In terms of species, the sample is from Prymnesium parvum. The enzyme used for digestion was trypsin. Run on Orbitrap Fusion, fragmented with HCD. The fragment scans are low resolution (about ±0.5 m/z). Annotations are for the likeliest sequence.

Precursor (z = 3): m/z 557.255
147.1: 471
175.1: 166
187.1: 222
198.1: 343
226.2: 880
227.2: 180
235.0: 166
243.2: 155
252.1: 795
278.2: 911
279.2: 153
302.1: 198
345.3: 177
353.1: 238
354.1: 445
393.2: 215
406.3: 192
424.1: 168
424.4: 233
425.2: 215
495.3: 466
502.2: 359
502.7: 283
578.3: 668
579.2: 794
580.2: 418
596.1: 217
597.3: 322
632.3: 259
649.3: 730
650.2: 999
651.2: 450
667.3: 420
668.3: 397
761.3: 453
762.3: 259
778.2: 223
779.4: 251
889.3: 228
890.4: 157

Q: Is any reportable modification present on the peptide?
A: No modification to report.

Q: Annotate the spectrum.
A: 147.1 y_1 +K; 278.2 y_2 +M; 393.2 y_3 +D; 579.2 y_5 +GE; 650.2 y_6 +A; 502.2 y_9^2 +PQQ; 252.1 b_2 +NH; 353.1 b_3 +T; 424.1 b_4 +A; 495.3 b_5 +A; 596.1 b_6 +T; 667.3 b_7 +A; 632.3 y_6-H2O; 235.0 b_2-NH3; 578.3 b_6-H2O; 649.3 b_7-H2O; 778.2 y_7 or y_15^2; 651.2 y_6 iso1

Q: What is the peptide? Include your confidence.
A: NHTAATAPQQAGEDMK
Posterior probability: 99%
Also possible: -

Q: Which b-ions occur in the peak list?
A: b2, b3, b4, b5, b6 and b7.